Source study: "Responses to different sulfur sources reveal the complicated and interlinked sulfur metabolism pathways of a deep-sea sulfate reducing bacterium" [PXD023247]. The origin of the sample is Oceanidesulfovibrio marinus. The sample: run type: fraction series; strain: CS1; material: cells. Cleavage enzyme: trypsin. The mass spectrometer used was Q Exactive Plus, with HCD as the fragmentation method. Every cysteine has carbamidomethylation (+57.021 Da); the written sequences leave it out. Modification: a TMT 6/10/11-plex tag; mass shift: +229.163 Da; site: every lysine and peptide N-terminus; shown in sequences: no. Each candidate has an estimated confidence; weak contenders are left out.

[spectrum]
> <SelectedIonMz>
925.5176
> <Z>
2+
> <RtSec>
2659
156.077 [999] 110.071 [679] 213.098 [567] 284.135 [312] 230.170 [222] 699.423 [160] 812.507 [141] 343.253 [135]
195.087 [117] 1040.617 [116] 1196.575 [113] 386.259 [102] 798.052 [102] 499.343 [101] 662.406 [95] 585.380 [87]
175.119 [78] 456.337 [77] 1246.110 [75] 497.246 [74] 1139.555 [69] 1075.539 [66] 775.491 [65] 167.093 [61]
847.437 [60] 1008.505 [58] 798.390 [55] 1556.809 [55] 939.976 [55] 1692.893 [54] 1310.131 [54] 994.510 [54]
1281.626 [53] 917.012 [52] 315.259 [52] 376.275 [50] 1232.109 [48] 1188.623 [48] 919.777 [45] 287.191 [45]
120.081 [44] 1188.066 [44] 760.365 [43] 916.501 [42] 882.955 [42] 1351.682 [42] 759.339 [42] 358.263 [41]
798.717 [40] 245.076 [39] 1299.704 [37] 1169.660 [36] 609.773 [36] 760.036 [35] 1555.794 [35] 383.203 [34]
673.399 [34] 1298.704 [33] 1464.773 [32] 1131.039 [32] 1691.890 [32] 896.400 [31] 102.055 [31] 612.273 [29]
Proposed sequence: GVLYISGEESLGQLR (90%)
PTMs: only the fixed ones | Molecular formula: C79[13C]4H137N20[15N]O26 | Error: +3.1 ppm | Intensity explained: 16% | Cleavages seen: 7 of 14 | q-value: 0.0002 | Source protein: DNA repair protein RadA (radA, A0A6P1ZJL0) | Protein positions: 127-141 | Protein's organism: Oceanidesulfovibrio marinus | Residues the ladder does not order: S6-E9, S10-L14
Fragment ions:
102.055 → imm(E)
175.119 → y1
230.170 → whole tag
287.191 → b1
358.263 → a2
386.259 → b2
499.343 → b3
662.406 → b4
673.399 → y6
775.491 → b5
916.501 → p-H2O++
1075.539 → y10
1188.623 → y11
1351.682 → y12
1464.773 → y13